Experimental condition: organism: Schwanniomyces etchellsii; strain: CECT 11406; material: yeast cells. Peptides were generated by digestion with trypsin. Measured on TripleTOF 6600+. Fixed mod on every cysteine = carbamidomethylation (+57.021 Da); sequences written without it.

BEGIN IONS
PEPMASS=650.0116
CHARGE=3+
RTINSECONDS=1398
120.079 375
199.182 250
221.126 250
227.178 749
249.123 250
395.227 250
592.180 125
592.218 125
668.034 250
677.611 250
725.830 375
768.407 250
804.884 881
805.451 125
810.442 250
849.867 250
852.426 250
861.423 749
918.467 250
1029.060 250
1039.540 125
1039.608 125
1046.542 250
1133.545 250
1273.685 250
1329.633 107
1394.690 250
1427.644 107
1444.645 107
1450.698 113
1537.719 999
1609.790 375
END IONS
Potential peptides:
1. ILIASGPYSNAHTLDFTK (0.90)
Modified residues: none; Elemental formula: C89H138N22O27; Calculated monoisotopic mass: 1947.0102 Da; Precursor error: +1.4 ppm; Intensity explained: 61%; Cleavages seen: 7 of 17; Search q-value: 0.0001; Measured neutral mass: 1947.013 Da; Order taken from the database: G6-Y8, N10-D15, F16-K18
Ions assigned: 1537.719 -> y(14); 804.884 -> y(15)^2; 227.178 -> b(2); 861.423 -> y(16)^2; 120.079 -> immonium F; 199.182 -> a(2); 221.126 -> FT-28 internal; 249.123 -> FT internal; 395.227 -> y(3); 768.407 -> b(15)-18^2; 852.426 -> y(16)-18^2; 1046.542 -> y(9); 1133.545 -> y(10); 1450.698 -> y(13)